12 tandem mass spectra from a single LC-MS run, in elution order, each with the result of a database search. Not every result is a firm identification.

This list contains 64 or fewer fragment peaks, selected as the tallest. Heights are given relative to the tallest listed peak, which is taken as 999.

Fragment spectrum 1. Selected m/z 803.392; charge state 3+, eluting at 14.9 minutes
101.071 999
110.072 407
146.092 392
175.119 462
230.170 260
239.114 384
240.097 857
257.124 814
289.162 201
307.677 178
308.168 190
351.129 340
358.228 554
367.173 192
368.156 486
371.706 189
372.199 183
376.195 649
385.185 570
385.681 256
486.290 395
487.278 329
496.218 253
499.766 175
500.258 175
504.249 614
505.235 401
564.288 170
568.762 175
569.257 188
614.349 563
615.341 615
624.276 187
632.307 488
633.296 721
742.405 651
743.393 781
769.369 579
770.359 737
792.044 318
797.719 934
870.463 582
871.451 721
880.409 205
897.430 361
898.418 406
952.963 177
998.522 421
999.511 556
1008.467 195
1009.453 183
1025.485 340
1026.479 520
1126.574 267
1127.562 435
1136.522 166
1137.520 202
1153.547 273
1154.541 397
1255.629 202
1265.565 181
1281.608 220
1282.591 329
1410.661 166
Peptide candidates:
  [+229.1629]-QQQQQQQQQQQHQQSNR with an M+1 precursor: high
Mods: a TMT 6/10/11-plex tag on the N-terminus; Calculated monoisotopic mass: 2406.1700 Da
Annotation: [(175.119, "y1"), (289.162, "y2"), (376.195, "y3"), (504.249, "y4"), (632.307, "y5"), (769.369, "y6"), (385.185, "y6^2"), (897.430, "y7"), (1025.485, "y8"), (1153.547, "y9"), (1281.608, "y10"), (358.228, "b1"), (486.290, "b2"), (614.349, "b3"), (742.405, "b4"), (870.463, "b5"), (998.522, "b6"), (1126.574, "b7"), (880.409, "y7-NH3"), (1008.467, "y8-NH3"), (1136.522, "y9-NH3"), (568.762, "y9-NH3^2"), (101.071, "imm(Q)"), (110.072, "imm(H)"), (230.170, "tag ion"), (1137.520, "y9-NH3 iso1"), (1154.541, "y9 iso1")]

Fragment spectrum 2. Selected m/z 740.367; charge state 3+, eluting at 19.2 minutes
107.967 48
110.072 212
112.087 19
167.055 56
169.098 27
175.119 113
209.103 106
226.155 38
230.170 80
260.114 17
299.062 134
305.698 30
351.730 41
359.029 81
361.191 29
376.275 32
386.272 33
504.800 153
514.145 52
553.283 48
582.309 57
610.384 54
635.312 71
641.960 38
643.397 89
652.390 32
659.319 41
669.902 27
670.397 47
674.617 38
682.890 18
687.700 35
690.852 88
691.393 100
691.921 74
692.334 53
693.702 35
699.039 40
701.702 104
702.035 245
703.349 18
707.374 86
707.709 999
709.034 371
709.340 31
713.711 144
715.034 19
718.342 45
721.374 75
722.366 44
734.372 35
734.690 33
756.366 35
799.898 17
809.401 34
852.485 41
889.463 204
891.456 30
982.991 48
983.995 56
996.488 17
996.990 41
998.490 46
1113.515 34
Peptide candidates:
  [+229.1629]-RRHS[+79.9663]YENDGGQPHK[+229.1629]: high
Mods: a TMT 6/10/11-plex tag on the N-terminus, phosphorylation on S4 and a TMT 6/10/11-plex tag on K14; Calculated monoisotopic mass: 2218.0799 Da; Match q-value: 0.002; Source protein: Nuclear cap-binding protein subunit 1 (Ncbp1, Q3UYV9)
Annotation: [(376.275, "y1"), (610.384, "y3"), (305.698, "y3^2"), (852.485, "y6"), (386.272, "b1"), (635.312, "b8-H3PO4^2"), (692.334, "b10-H3PO4^2"), (756.366, "b11-H3PO4^2"), (707.709, "prec-H3PO4^3"), (734.372, "prec-H2O^3"), (734.690, "prec-NH3^3"), (110.072, "imm(H)"), (112.087, "imm(R-NH3)"), (230.170, "tag ion")]

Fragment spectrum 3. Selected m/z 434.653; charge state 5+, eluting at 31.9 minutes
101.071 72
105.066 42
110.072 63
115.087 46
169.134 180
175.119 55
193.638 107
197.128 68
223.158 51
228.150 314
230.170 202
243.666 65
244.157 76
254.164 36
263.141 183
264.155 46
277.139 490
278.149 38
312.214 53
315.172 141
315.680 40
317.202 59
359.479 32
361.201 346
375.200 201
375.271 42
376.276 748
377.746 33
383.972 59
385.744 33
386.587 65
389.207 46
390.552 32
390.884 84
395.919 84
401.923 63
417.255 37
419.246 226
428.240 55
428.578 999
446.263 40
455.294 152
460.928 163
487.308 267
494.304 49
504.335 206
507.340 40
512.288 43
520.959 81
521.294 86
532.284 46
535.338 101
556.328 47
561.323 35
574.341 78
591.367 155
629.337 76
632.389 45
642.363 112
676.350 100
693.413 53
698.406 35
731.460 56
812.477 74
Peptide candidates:
  [+229.1629]-RS[+79.9663]PVPARPLPPTSQK[+229.1629]: very high
Mods: a TMT 6/10/11-plex tag on the N-terminus, phosphorylation on S2 and a TMT 6/10/11-plex tag on K15; Calculated monoisotopic mass: 2168.2237 Da; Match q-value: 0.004; Source protein: Protein LSM14 homolog A (Lsm14a, Q8K2F8)
Annotation: [(376.276, "y1"), (504.335, "y2"), (591.367, "y3"), (193.638, "b1^2"), (277.139, "b2^2"), (375.200, "b4^2"), (390.884, "b8^3"), (642.363, "b9^2"), (428.578, "b9^3"), (460.928, "b10^3"), (487.308, "y2-NH3"), (244.157, "y2-NH3^2"), (574.341, "y3-NH3"), (455.294, "b2-H3PO4"), (228.150, "b2-H3PO4^2"), (169.134, "int. PV-CO"), (197.128, "int. PV"), (535.338, "int. PARPL"), (632.389, "int. PARPLP"), (101.071, "imm(Q)"), (230.170, "tag ion")]

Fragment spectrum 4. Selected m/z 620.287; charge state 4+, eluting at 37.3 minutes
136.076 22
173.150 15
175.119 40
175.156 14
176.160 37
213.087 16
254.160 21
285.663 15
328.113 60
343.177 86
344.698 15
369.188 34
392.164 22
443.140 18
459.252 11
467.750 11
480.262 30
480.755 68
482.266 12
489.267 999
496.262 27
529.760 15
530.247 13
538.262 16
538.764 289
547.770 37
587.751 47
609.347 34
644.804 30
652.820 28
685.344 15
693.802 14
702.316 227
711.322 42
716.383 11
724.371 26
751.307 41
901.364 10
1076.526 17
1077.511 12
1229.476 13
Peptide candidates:
  [+229.1629]-S[+79.9663]RDDLYDPDDPRDLPHSR: very high
Mods: a TMT 6/10/11-plex tag on the N-terminus and phosphorylation on S1; Calculated monoisotopic mass: 2477.1175 Da; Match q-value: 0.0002; Source protein: Lipolysis-stimulated lipoprotein receptor (Lsr, Q99KG5)
Annotation: [(175.119, "y1"), (496.262, "y4"), (609.347, "y5"), (724.371, "y6"), (489.267, "y8^2"), (652.820, "y11^2"), (392.164, "b4^2"), (587.751, "b7^2"), (693.802, "b9^2"), (751.307, "b10^2"), (480.262, "y8-H2O^2"), (480.755, "y8-NH3^2"), (538.262, "y9-NH3^2"), (285.663, "b3-H3PO4^2"), (685.344, "b4-H3PO4"), (343.177, "b4-H3PO4^2"), (1076.526, "b7-H3PO4"), (538.764, "b7-H3PO4^2"), (644.804, "b9-H3PO4^2"), (702.316, "b10-H3PO4^2"), (213.087, "int. DP"), (254.160, "int. PR"), (328.113, "int. DPD"), (369.188, "int. DPR"), (443.140, "int. DPDD"), (716.383, "int. PRDLPH"), (136.076, "imm(Y)")]

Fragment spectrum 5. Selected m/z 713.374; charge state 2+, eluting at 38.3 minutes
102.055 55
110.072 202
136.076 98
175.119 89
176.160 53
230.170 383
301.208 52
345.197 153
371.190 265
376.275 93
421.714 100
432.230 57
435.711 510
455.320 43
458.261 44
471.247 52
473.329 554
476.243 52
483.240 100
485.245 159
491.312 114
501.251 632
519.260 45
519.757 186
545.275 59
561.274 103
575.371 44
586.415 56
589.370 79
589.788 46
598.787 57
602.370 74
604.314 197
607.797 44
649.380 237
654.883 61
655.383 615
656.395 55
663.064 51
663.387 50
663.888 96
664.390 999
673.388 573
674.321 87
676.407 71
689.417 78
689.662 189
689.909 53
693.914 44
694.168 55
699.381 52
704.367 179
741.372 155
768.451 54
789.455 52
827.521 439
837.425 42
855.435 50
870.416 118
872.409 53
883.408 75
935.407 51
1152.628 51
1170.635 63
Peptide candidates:
  [+229.1629]-DSS[+79.9663]PGSLPK[+229.1629]: very high
Mods: a TMT 6/10/11-plex tag on the N-terminus, phosphorylation on S3 and a TMT 6/10/11-plex tag on K9; Calculated monoisotopic mass: 1424.7318 Da; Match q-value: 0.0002; Source protein: Probable ATP-dependent RNA helicase DDX20 (Ddx20, Q9JJY4)
Annotation: [(376.275, "y1"), (473.329, "y2"), (586.415, "y3"), (827.521, "y6"), (345.197, "b1"), (432.230, "b2"), (455.320, "y2-H2O"), (501.251, "b3-H3PO4"), (855.435, "b7-H3PO4"), (935.407, "b7-H2O"), (664.390, "prec-H3PO4^2"), (704.367, "prec-H2O^2"), (230.170, "tag ion")]

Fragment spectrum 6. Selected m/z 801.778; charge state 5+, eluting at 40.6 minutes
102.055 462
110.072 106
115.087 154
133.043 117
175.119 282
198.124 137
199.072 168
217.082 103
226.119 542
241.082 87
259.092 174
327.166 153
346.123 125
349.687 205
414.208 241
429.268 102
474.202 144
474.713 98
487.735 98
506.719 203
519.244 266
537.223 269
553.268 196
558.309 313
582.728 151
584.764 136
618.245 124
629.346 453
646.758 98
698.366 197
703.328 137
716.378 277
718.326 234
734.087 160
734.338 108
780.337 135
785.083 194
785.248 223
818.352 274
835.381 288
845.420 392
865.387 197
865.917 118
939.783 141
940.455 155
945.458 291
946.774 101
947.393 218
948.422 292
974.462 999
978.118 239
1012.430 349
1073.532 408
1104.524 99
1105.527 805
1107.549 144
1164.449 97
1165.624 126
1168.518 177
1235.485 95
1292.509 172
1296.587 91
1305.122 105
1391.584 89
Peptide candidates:
  [+229.1629]-AGAEASEEVPQTSLSSARPGT[+79.9663]PSDHQPQEATQFER: very low
  [+229.1629]-AGAEASEEVPQTS[+79.9663]LSSARPGTPSDHQPQEATQFER: very low
  [+229.1629]-AGAEASEEVPQTSLS[+79.9663]SARPGTPSDHQPQEATQFER: very low
  [+229.1629]-AGAEASEEVPQTSLSS[+79.9663]ARPGTPSDHQPQEATQFER: very low
Localization is not certain.
Annotation, taking the likeliest candidate: [(175.119, "y1"), (226.119, "y3^2"), (1105.527, "y9"), (553.268, "y9^2"), (835.381, "y14^2"), (978.118, "y26^3"), (429.268, "b3"), (558.309, "b4"), (629.346, "b5"), (716.378, "b6"), (845.420, "b7"), (974.462, "b8"), (1073.532, "b9"), (1305.122, "y24-H3PO4^2"), (698.366, "b6-H2O"), (199.072, "int. SE-H2O"), (217.082, "int. SE"), (241.082, "int. EE-H2O"), (259.092, "int. EE"), (327.166, "int. PQT"), (346.123, "int. SEE"), (102.055, "imm(E)"), (110.072, "imm(H)")]
Likely also present: [+229.1629]-EC[+57.0215]PSDEC[+57.0215]GAGVFM[+15.9949]GSHFDR, 3+, precursor 801.67. Ions: b2 519.244, b4 703.328, y6 718.326, b5 818.352, b6 947.393, y8 1012.430, b8 1164.449, y10 1168.518, b9 1235.485, b10 1292.509, y12 1296.587, b11 1391.584

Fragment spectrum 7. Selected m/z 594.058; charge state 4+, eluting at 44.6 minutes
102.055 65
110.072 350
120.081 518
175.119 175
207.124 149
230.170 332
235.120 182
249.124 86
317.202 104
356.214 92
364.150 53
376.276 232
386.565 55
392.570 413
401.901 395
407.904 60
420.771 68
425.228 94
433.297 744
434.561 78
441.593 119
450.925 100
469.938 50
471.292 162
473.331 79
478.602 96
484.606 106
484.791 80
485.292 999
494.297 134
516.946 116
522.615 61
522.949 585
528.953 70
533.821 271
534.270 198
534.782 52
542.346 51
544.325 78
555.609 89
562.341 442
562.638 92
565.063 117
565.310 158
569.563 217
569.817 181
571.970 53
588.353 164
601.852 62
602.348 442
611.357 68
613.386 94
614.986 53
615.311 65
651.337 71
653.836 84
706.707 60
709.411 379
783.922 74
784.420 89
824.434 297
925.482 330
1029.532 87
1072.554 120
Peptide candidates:
  [+229.1629]-SPS[+79.9663]K[+229.1629]EPHFTDFEGK[+229.1629]: low
  [+229.1629]-S[+79.9663]PSK[+229.1629]EPHFTDFEGK[+229.1629]: very low
Localization is not certain.
Source protein: Sodium-coupled neutral amino acid transporter 3 (Slc38a3, Q9DCP2)
Annotation, taking the likeliest candidate: [(376.276, "y1"), (433.297, "y2"), (562.341, "y3"), (709.411, "y4"), (824.434, "y5"), (925.482, "y6"), (1072.554, "y7"), (653.836, "y9^2"), (317.202, "b1"), (651.337, "b7^2"), (434.561, "b7^3"), (555.609, "b10^3"), (544.325, "y3-H2O"), (420.771, "b4-H3PO4^2"), (485.292, "b5-H3PO4^2"), (533.821, "b6-H3PO4^2"), (602.348, "b7-H3PO4^2"), (783.922, "b10-H3PO4^2"), (569.563, "prec-H3PO4^4"), (207.124, "int. PH-CO"), (235.120, "int. PH"), (249.124, "int. FT"), (364.150, "int. FTD"), (102.055, "imm(E)"), (110.072, "imm(H)"), (120.081, "imm(F)"), (230.170, "tag ion"), (569.817, "prec-H3PO4^4 iso1"), (784.420, "b10-H3PO4^2 iso1")]

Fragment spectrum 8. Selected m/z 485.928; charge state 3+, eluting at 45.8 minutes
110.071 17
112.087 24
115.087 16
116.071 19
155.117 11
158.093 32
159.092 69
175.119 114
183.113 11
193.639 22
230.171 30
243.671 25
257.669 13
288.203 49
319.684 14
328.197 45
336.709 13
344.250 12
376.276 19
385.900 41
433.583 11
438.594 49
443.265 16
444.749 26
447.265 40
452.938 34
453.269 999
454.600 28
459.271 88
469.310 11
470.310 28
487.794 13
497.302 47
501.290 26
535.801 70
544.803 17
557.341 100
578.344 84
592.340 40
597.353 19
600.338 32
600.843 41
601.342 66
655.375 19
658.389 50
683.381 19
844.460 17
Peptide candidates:
  [+229.1629]-RQWTSLS[+79.9663]LR: very high
Mods: a TMT 6/10/11-plex tag on the N-terminus and phosphorylation on S7; Calculated monoisotopic mass: 1454.7598 Da; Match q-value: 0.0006; Source protein: LIM domain and actin-binding protein 1 (Lima1, Q9ERG0)
Annotation: [(175.119, "y1"), (288.203, "y2"), (193.639, "b1^2"), (257.669, "b2^2"), (444.749, "b5^2"), (501.290, "b6^2"), (158.093, "y1-NH3"), (470.310, "y4-H3PO4"), (557.341, "y5-H3PO4"), (658.389, "y6-H3PO4"), (497.302, "b2-NH3"), (683.381, "b3-NH3"), (535.801, "b7-H3PO4^2"), (592.340, "b8-H3PO4^2"), (453.269, "prec-H3PO4^3"), (112.087, "imm(R-NH3)"), (159.092, "imm(W)"), (230.171, "tag ion")]

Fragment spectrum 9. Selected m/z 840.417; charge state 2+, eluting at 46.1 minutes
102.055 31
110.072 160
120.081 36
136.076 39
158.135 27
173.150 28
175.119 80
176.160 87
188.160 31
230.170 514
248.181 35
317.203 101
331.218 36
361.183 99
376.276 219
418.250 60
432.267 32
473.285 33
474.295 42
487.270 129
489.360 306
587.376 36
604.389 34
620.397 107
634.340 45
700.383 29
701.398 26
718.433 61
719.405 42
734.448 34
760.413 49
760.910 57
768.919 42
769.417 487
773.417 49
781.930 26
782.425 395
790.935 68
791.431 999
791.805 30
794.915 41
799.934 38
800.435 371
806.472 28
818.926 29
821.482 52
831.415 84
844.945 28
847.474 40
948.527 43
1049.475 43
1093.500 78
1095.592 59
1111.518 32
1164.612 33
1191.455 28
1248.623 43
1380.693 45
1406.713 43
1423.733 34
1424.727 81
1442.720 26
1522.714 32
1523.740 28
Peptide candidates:
  [+229.1629]-STS[+79.9663]FTENDLK[+229.1629]: very high
Mods: a TMT 6/10/11-plex tag on the N-terminus, phosphorylation on S3 and a TMT 6/10/11-plex tag on K10; Calculated monoisotopic mass: 1678.8221 Da; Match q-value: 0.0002; Source protein: Synaptopodin (Synpo, Q8CC35)
Annotation: [(376.276, "y1"), (489.360, "y2"), (604.389, "y3"), (718.433, "y4"), (847.474, "y5"), (948.527, "y6"), (1095.592, "y7"), (317.203, "b1"), (418.250, "b2"), (701.398, "y4-NH3"), (1164.612, "y8-H3PO4"), (487.270, "b3-H3PO4"), (634.340, "b4-H3PO4"), (1093.500, "b8-H3PO4"), (791.431, "prec-H3PO4^2"), (831.415, "prec-H2O^2"), (102.055, "imm(E)"), (120.081, "imm(F)"), (230.170, "tag ion")]

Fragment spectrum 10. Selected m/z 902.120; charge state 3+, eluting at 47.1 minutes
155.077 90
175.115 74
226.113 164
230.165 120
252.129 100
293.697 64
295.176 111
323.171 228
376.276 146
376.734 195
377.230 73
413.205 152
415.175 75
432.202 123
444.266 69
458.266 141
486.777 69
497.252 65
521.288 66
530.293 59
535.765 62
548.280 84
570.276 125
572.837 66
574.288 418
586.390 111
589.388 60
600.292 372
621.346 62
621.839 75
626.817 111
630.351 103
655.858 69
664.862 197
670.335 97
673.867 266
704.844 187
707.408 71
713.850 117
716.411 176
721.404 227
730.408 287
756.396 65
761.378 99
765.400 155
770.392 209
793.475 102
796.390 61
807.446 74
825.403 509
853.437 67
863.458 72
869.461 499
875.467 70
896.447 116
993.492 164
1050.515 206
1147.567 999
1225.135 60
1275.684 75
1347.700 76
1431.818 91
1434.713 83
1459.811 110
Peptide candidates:
  [+229.1629]-LSRPS[+79.9663]YGSISSLPGPAPQPAPC[+57.0215]R: very high
Mods: a TMT 6/10/11-plex tag on the N-terminus, phosphorylation on S5 and carbamidomethylation on C22; Calculated monoisotopic mass: 2703.3407 Da; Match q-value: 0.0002; Source protein: Natural resistance-associated macrophage protein 1 (Slc11a1, P41251)
Annotation: [(432.202, "y3"), (600.292, "y5"), (825.403, "y7"), (413.205, "y7^2"), (896.447, "y8"), (993.492, "y9"), (497.252, "y9^2"), (1050.515, "y10"), (1147.567, "y11"), (574.288, "y11^2"), (1434.713, "y14"), (586.390, "b3"), (293.697, "b3^2"), (535.765, "b7^2"), (415.175, "y3-NH3"), (765.400, "y15-H2O^2"), (376.734, "b5-H3PO4^2"), (458.266, "b6-H3PO4^2"), (486.777, "b7-H3PO4^2"), (530.293, "b8-H3PO4^2"), (570.276, "b8-H2O^2"), (626.817, "b9-H2O^2"), (630.351, "b10-H3PO4^2"), (670.335, "b10-H2O^2"), (673.867, "b11-H3PO4^2"), (713.850, "b11-H2O^2"), (1459.811, "b12-H3PO4"), (730.408, "b12-H3PO4^2"), (770.392, "b12-H2O^2"), (807.446, "b14-H3PO4^2"), (869.461, "prec-H3PO4^3"), (323.171, "int. PQP"), (548.280, "int. PGPAPQ")]

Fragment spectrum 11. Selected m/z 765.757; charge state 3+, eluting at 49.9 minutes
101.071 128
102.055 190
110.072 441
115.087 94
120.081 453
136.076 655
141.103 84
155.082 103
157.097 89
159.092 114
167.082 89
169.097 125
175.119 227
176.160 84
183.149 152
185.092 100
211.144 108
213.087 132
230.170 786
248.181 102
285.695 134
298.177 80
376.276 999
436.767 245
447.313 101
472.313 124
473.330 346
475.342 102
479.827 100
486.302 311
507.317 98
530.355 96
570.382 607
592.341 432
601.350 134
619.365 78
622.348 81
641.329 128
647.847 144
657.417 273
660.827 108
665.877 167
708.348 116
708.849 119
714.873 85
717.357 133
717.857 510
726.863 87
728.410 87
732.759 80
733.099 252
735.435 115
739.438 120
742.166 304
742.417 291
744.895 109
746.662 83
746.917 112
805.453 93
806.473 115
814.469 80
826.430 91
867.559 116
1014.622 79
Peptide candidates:
  [+229.1629]-SK[+229.1629]ES[+79.9663]VPDFPLSPPK[+229.1629]: high
  [+229.1629]-S[+79.9663]K[+229.1629]ESVPDFPLSPPK[+229.1629]: very low
Localization is not certain.
Mods: a TMT 6/10/11-plex tag on the N-terminus, a TMT 6/10/11-plex tag on K2, phosphorylation on S4 and a TMT 6/10/11-plex tag on K14; Calculated monoisotopic mass: 2294.2532 Da; Source protein: Stathmin (Stmn1, P54227)
Annotation, taking the likeliest candidate: [(376.276, "y1"), (473.330, "y2"), (570.382, "y3"), (285.695, "y3^2"), (657.417, "y4"), (867.559, "y6"), (1014.622, "y7"), (641.329, "b7^2"), (436.767, "b4-H3PO4^2"), (486.302, "b5-H3PO4^2"), (592.341, "b7-H3PO4^2"), (665.877, "b8-H3PO4^2"), (814.469, "b11-H3PO4^2"), (733.099, "prec-H3PO4^3"), (298.177, "int. PLS"), (102.055, "imm(E)"), (120.081, "imm(F)"), (230.170, "tag ion")]

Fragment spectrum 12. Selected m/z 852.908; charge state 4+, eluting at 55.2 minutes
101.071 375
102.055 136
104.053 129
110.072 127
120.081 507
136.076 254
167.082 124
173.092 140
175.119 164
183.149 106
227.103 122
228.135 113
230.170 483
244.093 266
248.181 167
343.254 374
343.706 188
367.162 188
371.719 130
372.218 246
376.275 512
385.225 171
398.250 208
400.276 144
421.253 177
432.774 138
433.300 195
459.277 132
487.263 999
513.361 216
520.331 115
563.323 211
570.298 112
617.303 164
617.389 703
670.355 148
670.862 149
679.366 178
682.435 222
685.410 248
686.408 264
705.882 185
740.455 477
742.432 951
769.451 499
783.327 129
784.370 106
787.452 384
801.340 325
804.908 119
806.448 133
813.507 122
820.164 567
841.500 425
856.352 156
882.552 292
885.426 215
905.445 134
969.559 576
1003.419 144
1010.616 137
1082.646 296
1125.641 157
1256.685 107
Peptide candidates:
  [+229.1629]-VALGDGVQLPPGDYSTT[+79.9663]PGGTLFSTT[+79.9663]PGGTR: very low
  [+229.1629]-VALGDGVQLPPGDYS[+79.9663]TTPGGTLFSTT[+79.9663]PGGTR: very low
  [+229.1629]-VALGDGVQLPPGDYSTTPGGT[+79.9663]LFSTT[+79.9663]PGGTR: very low
  [+229.1629]-VALGDGVQLPPGDYST[+79.9663]TPGGTLFSTT[+79.9663]PGGTR: very low
Localization is not certain.
Annotation, taking the likeliest candidate: [(175.119, "y1"), (487.263, "y5"), (856.352, "y8"), (1003.419, "y9"), (400.276, "b2"), (513.361, "b3"), (685.410, "b5"), (742.432, "b6"), (841.500, "b7"), (969.559, "b8"), (1082.646, "b9"), (570.298, "y6-H3PO4"), (905.445, "y9-H3PO4"), (813.507, "a7"), (367.162, "int. PPGD"), (101.071, "imm(Q)"), (120.081, "imm(F)"), (136.076, "imm(Y)"), (230.170, "tag ion")]

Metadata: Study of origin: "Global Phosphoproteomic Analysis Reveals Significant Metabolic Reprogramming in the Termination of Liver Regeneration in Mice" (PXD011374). The specimen is from Mus musculus. Experimental condition: material: liver; extract: phosphopeptides (IMAC enrichment). The sample was digested using trypsin. Measured on Q Exactive Plus (HCD).